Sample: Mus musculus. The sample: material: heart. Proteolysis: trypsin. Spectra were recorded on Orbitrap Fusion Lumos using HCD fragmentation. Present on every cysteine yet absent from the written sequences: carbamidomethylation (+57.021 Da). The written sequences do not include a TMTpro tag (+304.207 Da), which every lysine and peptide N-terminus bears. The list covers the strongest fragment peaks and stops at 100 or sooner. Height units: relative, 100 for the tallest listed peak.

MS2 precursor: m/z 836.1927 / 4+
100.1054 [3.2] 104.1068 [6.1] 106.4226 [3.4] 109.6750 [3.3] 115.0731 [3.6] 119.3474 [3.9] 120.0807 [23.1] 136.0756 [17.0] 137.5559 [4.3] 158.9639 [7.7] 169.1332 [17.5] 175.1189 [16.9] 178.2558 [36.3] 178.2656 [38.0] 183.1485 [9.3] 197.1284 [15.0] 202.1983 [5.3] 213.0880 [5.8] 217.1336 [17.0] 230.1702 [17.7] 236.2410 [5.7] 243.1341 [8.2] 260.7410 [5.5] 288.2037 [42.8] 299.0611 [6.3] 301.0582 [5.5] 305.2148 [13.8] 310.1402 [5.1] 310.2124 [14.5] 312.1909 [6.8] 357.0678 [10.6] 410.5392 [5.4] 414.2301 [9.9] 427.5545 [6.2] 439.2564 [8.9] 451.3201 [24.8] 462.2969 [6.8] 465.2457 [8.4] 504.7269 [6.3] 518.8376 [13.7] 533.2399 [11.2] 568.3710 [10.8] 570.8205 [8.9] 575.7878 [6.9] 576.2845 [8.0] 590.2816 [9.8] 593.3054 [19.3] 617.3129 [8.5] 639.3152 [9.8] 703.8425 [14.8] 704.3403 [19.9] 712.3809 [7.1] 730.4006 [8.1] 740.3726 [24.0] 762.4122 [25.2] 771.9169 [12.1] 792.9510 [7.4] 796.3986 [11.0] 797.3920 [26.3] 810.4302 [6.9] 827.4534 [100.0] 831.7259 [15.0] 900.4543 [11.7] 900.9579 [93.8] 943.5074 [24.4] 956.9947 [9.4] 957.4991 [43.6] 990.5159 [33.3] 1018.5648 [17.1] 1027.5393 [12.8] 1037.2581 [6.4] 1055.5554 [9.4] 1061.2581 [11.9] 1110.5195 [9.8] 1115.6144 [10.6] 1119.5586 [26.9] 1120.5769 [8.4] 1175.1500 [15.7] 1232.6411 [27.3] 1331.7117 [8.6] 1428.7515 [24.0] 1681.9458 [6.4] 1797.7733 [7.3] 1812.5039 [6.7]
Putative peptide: CQFGPTDKEEIPVLEYPLQQWR
Posterior probability: 99%
Mods: only the fixed ones; Calculated mass: 3340.7411 Da; Precursor error: +0.2 ppm; Intensity explained: 51%; Cleavages seen: 16 of 21; From protein: Peroxisomal acyl-coenzyme A oxidase 3 (Acox3, Q9EPL9)
Marked peaks: y1 at 175.12; y4 at 617.31; y5 at 730.40; y6 at 827.45; y6++ at 414.23; y7 at 990.52; y8 at 1119.56; y9 at 1232.64; y10 at 1331.71; y11 at 1428.75; b1 at 465.25; b2 at 593.31; b3 at 740.37; b4 at 797.39; b7 at 1110.52; b8++ at 771.92; b10++ at 900.96; b11++ at 957.50; b13++ at 1055.56; y6-NH3 at 810.43; a3 at 712.38; internal PV-CO at 169.13; internal PV at 197.13; internal EI at 243.13; internal IPV at 310.21; internal EIPV at 439.26; immonium F at 120.08; immonium Y at 136.08; whole tag at 305.21